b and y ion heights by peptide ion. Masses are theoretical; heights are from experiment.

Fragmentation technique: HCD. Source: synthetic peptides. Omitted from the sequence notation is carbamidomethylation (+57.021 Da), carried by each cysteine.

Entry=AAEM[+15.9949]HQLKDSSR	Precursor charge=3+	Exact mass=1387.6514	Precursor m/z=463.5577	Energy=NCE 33
      peak   m/z (Th)    rel_int        Ion
-------------------------------------------
         1    143.081         52         b2
         2    175.119         16         y1
         3    262.151          5         y2
         4    272.124          7         b3
         5    296.656          8      y5^2+
         6    349.183         56         y3
         7    353.198          4      y6^2+
         8    417.227          7      y7^2+
         9    464.210        100         y4
        10    485.757         87      y8^2+
        11    556.218          2         b5
        12    559.275         45      y9^2+
        13    592.305         72         y5
        14    623.796         47     y10^2+
        15    659.314         43     y11^2+
        16    684.277          6         b6
        17    705.389         43         y6
        18    797.361          4         b7
        19    833.448         36         y7
        20    970.506         13         y8
END

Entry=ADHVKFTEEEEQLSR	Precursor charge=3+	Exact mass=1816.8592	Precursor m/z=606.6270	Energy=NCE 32
      peak   m/z (Th)    rel_int        Ion
-------------------------------------------
         1    175.119         20         y1
         2    187.071          8         b2
         3    252.150          2      y4^2+
         4    262.151         55         y2
         5    324.130         62         b3
         6    349.685          5      b6^2+
         7    375.235         65         y3
         8    400.208          7      b7^2+
         9    423.199         40         b4
        10    464.730         10      b8^2+
        11    503.294         82         y4
        12    529.251         17      b9^2+
        13    551.294          8         b5
        14    593.772         15     b10^2+
        15    632.336        100         y5
        16    658.294         10     b11^2+
        17    698.362         30         b6
        18    722.323          6     b12^2+
        19    747.875         14     y12^2+
        20    761.379         84         y6
        21    799.410          9         b7
        22    816.405         11     y13^2+
        23    873.918          2     y14^2+
        24    890.421         61         y7
        25    928.452         11         b8
        26   1019.464         23         y8
        27   1057.495          9         b9
        28   1120.512         12         y9
        29   1186.537          5        b10
        30   1267.580         11        y10
        31   1315.580          3        b11
        32   1395.675          3        y11
END

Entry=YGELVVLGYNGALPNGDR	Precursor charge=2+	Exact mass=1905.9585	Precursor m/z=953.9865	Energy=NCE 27
      peak   m/z (Th)    rel_int        Ion
-------------------------------------------
         1    175.119          6         y1
         2    221.092          7         b2
         3    347.167          4         y3
         4    350.135         26         b3
         5    461.210          1         y4
         6    463.219         30         b4
         7    558.263         69         y5
         8    562.287         35         b5
         9    661.356         27         b6
        10    671.347         15         y6
        11    673.347          2     y13^2+
        12    742.384          5         y7
        13    774.440         12         b7
        14    799.406         17         y8
        15    831.461          5         b8
        16    913.449         25         y9
        17    994.524          4         b9
        18   1076.512         21        y10
        19   1108.567          2        b10
        20   1133.533        100        y11
        21   1165.589          1        b11
        22   1236.626          4        b12
        23   1246.617         59        y12
        24   1345.686         53        y13
        25   1349.710          5        b13
        26   1444.754         11        y14
        27   1446.763          3        b14
        28   1557.838          1        y15
END

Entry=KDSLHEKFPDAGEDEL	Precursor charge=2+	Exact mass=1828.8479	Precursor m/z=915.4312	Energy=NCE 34
      peak   m/z (Th)    rel_int        Ion
-------------------------------------------
         1    132.102         17         y1
         2    244.129         49         b2
         3    261.145          8         y2
         4    331.161         18         b3
         5    376.171          9         y3
         6    444.245         22         b4
         7    493.259         18      b8^2+
         8    581.304         94         b5
         9    599.299         38     b10^2+
        10    633.273         10         y6
        11    634.817         22     b11^2+
        12    663.328         12     b12^2+
        13    710.347        100         b6
        14    727.849         37     b13^2+
        15    785.363         76     b14^2+
        16    838.442         66         b7
        17    845.352         88         y8
        18    849.884         38     b15^2+
        19    985.510         97         b8
        20    992.421         26         y9
        21   1120.516         16        y10
        22   1197.590         32        b10
        23   1249.558          9        y11
        24   1268.627         20        b11
        25   1386.617         15        y12
        26   1454.691         12        b13
        27   1569.718          9        b14
END

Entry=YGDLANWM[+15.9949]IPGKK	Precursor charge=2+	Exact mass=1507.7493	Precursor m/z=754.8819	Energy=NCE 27
      peak   m/z (Th)    rel_int        Ion
-------------------------------------------
         1    147.113         12         y1
         2    221.092          6         b2
         3    275.208          4         y2
         4    332.229          5         y3
         5    336.119         60         b3
         6    429.282        100         y4
         7    449.203          6         b4
         8    520.240          9         b5
         9    542.366         11         y5
        10    587.326         19     y10^2+
        11    634.283          7         b6
        12    644.840         13     y11^2+
        13    673.350         10     y12^2+
        14    689.401         18         y6
        15    820.362          4         b7
        16    875.481         23         y7
        17    989.524         43         y8
        18   1060.561         37         y9
        19   1080.482         18         b9
        20   1288.672          4        y11
        21   1345.693          4        y12
END

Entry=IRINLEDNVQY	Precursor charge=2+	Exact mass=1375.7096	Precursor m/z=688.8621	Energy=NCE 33
      peak   m/z (Th)    rel_int        Ion
-------------------------------------------
         1    182.081         20         y1
         2    270.192          6         b2
         3    310.140         14         y2
         4    370.227          3      b6^2+
         5    383.277          2         b3
         6    427.740          5      b7^2+
         7    484.762          8      b8^2+
         8    497.319         10         b4
         9    534.296         17      b9^2+
        10    610.404         20         b5
        11    739.446         33         b6
        12    854.473         48         b7
        13    968.516        100         b8
        14   1067.584         38         b9
        15   1195.643          7        b10
END

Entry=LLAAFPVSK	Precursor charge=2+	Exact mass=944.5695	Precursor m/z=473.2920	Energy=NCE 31
      peak   m/z (Th)    rel_int        Ion
-------------------------------------------
         1    147.113          2         y1
         2    227.175         41         b2
         3    234.145         17         y2
         4    289.171          2      y5^2+
         5    298.213          7         b3
         6    333.213          2         y3
         7    430.266         66         y4
         8    577.334         21         y5
         9    648.372         23         y6
        10    719.409        100         y7
        11    832.493         13         y8
END

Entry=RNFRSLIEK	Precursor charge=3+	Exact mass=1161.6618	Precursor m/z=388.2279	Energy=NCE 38
      peak   m/z (Th)    rel_int        Ion
-------------------------------------------
         1    147.113         29         y1
         2    271.151         11         b2
         3    276.155          5         y2
         4    287.664         58      b4^2+
         5    331.180        100      b5^2+
         6    387.722         50      b6^2+
         7    389.239          2         y3
         8    418.220         15         b3
         9    444.264         11      b7^2+
        10    508.785          6      b8^2+
        11    661.353          4         b5
        12    774.437          9         b6
END

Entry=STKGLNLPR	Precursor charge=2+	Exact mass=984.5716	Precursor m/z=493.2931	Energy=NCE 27
      peak   m/z (Th)    rel_int        Ion
-------------------------------------------
         1    175.119          3         y1
         2    189.087          9         b2
         3    272.172         12         y2
         4    317.182          4         b3
         5    374.203          5         b4
         6    385.256          5         y3
         7    399.253         83      y7^2+
         8    449.777         17      y8^2+
         9    487.287          5         b5
        10    499.299         20         y4
        11    601.330          2         b6
        12    612.383         13         y5
        13    669.404        100         y6
        14    714.414          4         b7
        15    797.499         25         y7
END

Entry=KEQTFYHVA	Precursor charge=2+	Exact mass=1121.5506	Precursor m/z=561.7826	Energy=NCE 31
      peak   m/z (Th)    rel_int        Ion
-------------------------------------------
         1    189.123         15         y2
         2    258.145          6         b2
         3    318.661          2      y5^2+
         4    326.182         26         y3
         5    386.203          4         b3
         6    467.725        100      b7^2+
         7    489.246          8         y4
         8    517.259         15      b8^2+
         9    634.320         11         b5
        10    636.314          6         y5
        11    737.362         11         y6
        12    797.383         93         b6
        13    865.420          9         y7
        14    934.442         36         b7
        15    994.463         15         y8
END